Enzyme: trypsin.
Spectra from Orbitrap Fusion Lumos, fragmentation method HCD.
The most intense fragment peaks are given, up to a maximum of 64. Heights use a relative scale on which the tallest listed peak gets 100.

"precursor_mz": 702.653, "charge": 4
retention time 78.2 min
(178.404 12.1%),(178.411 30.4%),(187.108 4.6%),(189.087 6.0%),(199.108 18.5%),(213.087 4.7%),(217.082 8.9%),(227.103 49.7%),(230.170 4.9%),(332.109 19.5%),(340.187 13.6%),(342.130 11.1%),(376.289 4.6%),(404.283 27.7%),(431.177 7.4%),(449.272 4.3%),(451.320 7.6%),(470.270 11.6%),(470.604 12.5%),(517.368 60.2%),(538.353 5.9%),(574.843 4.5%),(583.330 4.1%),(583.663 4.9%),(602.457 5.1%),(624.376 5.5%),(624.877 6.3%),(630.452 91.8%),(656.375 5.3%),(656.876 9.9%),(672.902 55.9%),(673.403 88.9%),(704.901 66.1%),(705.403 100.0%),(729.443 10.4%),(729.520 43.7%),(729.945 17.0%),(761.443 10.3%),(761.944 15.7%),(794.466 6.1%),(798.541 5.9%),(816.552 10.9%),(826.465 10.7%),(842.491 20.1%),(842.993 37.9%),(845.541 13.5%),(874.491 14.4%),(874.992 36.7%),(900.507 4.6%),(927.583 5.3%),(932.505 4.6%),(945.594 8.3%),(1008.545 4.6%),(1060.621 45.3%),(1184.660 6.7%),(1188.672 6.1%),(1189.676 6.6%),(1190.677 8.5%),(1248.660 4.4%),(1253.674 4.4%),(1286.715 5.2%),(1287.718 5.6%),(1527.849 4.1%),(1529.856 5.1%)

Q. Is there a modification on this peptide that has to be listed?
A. Yes: a TMTpro tag on the N-terminus, oxidation on M13 and a TMTpro tag on K19.

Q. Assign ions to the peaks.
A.
451.320 → y1+ +K(tmtpro)
538.353 → y2+ +S
845.541 → y5+ +PPL
574.843 → y7++ +M(ox)R
656.375 → y8++ +Y
704.901 → y9++ +P
470.270 → y9+++
761.443 → y10++ +L
874.491 → y12++ +PE
583.330 → y12+++
404.283 → b1+ +(tmtpro)-V
517.368 → b2+ +L
630.452 → b3+ +I
729.520 → b4+ +V
816.552 → b5+ +S
945.594 → b6+ +E
1060.621 → b7+ +D
1286.715 → b9+ +PE
624.376 → y8-CH4SO++
672.902 → y9-CH4SO++
729.443 → y10-CH4SO++
842.491 → y12-CH4SO++
798.541 → b5-H2O+
927.583 → b6-H2O+
376.289 → a1+
602.457 → a3+
332.109 → SED internal
340.187 → PEL internal
342.130 → EDP internal
431.177 → VSED internal
470.604 → y9+++ iso1
583.663 → y12+++ iso1
624.877 → y8-CH4SO++ iso1
673.403 → y9-CH4SO++ iso1
705.403 → y9++ iso1
729.945 → y10-CH4SO++ iso1
761.944 → y10++ iso1
842.993 → y12-CH4SO++ iso1
1287.718 → b9+ iso1

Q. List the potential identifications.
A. (tmtpro)-VLIVSEDPELPYM(ox)RPPLSK(tmtpro)
Probability correct: 99%

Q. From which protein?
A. Apoptosis-inducing factor 1, mitochondrial (AIFM1, O95831), residues 159 to 177.

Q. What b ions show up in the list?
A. b1, b2, b3, b4, b5, b6, b7 and b9.